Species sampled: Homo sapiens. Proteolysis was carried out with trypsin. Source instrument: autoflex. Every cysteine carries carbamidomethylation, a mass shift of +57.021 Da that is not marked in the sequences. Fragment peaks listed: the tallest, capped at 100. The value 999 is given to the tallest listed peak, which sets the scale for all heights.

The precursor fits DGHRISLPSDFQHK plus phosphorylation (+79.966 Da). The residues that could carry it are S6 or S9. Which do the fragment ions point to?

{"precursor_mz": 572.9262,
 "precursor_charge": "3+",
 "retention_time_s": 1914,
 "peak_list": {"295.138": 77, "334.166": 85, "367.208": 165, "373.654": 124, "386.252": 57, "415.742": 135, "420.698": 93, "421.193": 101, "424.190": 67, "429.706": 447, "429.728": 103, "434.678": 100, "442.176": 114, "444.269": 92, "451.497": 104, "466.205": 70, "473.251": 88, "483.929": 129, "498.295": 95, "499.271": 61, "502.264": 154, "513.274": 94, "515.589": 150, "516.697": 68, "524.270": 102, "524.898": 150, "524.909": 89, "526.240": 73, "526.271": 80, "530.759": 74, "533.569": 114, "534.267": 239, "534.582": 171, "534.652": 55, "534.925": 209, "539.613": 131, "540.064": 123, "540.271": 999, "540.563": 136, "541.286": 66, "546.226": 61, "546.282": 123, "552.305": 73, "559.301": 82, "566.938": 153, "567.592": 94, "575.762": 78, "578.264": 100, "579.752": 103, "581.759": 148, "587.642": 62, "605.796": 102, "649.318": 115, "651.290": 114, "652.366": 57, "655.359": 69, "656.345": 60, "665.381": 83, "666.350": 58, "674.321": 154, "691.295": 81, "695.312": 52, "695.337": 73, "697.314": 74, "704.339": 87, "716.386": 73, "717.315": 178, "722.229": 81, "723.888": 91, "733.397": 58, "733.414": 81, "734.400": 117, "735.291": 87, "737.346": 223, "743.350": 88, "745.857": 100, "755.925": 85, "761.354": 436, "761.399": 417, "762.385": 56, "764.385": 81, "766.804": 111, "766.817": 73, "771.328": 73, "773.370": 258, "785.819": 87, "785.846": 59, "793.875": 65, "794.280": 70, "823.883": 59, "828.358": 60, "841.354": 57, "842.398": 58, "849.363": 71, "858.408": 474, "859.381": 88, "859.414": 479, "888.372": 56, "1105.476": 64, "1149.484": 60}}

Checked against y7 2+ at 429.706, y6 at 761.354 and y7 at 858.408: S6 fits, no fit for S9. Modification site S6, peptide DGHRIS[+79.9663]LPSDFQHK.

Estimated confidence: near certain
Ion assignments:
373.65 b6 2+
420.70 y7-H2O 2+
421.19 b7-H2O 2+
429.71 y7 2+
429.73 b8-H3PO4 2+
473.25 b9-H3PO4 2+
530.76 b10-H3PO4 2+
540.27 parent-H3PO4 3+
541.29 y4-H2O
559.30 y4
566.94 parent-H2O 3+
579.75 b10 2+
655.36 y11-H3PO4 2+
674.32 y5
695.34 y11-H2O 2+
704.34 y11 2+
717.32 b12 2+
723.89 y12-H3PO4 2+
743.35 y6-H2O
761.35 y6
761.40 b7-H3PO4
785.85 b13 2+
858.41 y7
859.38 b7
859.41 y7 isotope